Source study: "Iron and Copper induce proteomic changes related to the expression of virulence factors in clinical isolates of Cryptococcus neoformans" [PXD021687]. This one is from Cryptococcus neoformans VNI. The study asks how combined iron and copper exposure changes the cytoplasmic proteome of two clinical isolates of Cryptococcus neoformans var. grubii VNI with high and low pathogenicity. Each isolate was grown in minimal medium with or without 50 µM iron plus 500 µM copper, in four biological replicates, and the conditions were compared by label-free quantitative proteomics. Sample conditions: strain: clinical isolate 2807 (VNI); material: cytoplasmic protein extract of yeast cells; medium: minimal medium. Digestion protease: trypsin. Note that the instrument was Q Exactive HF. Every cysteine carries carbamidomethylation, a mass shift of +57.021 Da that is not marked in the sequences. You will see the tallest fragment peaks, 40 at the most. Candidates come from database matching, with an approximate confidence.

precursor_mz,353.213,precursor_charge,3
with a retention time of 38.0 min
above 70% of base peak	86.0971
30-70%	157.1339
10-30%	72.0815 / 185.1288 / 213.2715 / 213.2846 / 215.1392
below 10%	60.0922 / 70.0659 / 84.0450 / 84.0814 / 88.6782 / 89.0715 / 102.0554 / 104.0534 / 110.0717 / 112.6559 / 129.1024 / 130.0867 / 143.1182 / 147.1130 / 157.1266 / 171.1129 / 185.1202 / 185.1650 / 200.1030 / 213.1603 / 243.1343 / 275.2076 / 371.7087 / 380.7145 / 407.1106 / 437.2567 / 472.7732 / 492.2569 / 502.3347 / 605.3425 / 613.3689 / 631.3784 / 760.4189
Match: LALEEGGLKK (firm)
Modified residues: none | Chemical formula: C47H84N12O15 | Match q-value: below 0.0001 | Neutral mass: 1056.617 Da
Marked peaks:
ion	m/z
immonium E-H2O	84.0450
immonium K-NH3	84.0814
immonium L/I	86.0971
immonium E	102.0554
y1-H2O	129.1024
y1-NH3	130.0867
GL-CO internal	143.1182
y1	147.1130
a2	157.1339
GL internal	171.1129
b2	185.1288
LE-CO internal	215.1392
LE internal	243.1343
y2	275.2076
y7-H2O 2+	371.7087
y7 2+	380.7145
y8 2+	437.2567
y9 2+	472.7732
y5	502.3347
y6-H2O	613.3689
y6	631.3784
y7	760.4189